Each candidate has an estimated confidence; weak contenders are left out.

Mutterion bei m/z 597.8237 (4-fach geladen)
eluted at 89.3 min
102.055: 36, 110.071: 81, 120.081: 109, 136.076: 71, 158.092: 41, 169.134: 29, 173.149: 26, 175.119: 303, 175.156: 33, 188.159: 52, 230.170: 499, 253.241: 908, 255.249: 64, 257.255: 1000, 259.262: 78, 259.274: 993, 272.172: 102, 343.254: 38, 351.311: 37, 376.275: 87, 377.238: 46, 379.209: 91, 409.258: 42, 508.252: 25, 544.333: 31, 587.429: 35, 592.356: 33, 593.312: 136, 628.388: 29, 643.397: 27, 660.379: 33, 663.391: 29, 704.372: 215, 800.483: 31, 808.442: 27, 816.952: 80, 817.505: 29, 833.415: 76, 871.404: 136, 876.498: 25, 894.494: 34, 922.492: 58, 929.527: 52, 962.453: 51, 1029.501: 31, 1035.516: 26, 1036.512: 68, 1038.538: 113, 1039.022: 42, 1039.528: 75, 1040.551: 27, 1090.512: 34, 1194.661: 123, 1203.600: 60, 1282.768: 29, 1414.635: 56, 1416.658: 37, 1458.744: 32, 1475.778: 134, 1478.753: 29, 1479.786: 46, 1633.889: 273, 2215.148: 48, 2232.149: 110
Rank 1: [TMT6plex]-FTDYDK[TMT6plex]NNDGK[TMT6plex]LDR
Confidence in the match: probable
Elemental formula: C96[13C]12H169N24[15N]3O33
Matched intensity: 21%
Cleavages seen: 6 of 13
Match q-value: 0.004
Protein match: Reticulocalbin-3 (MGAL_10B027368, A0A8B6F3F2)
Measured neutral mass: 2387.266 Da
Order not fixed by the main ion series: T2-D3, K6-D9, G10-D13
Fragment annotation: 120.08 imm(F) | 136.08 imm(Y) | 158.09 y_1-NH3 | 175.12 y_1 | 230.17 whole tag | 377.24 b_1 | 409.26 y_5 2+ | 593.31 b_3 | 800.48 y_5-NH3 | 808.44 y_10-NH3 2+ | 816.95 y_10 2+ | 817.51 y_5 | 871.40 b_5

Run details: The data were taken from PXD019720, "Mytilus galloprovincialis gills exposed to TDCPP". Species sampled: Mytilus galloprovincialis. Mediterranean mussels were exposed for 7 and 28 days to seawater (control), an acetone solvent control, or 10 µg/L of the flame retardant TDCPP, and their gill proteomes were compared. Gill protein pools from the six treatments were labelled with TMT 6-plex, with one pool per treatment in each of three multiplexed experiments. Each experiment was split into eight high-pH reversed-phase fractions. Sample details: run type: fraction series; material: gills; mixed conditions: control, solvent control (acetone) and TDCPP 10 µg/L at 7 and 28 days; extract: high pH reversed-phase peptide fraction; fraction: fraction 4. Digestion: trypsin. Spectrometer: LTQ Orbitrap Elite.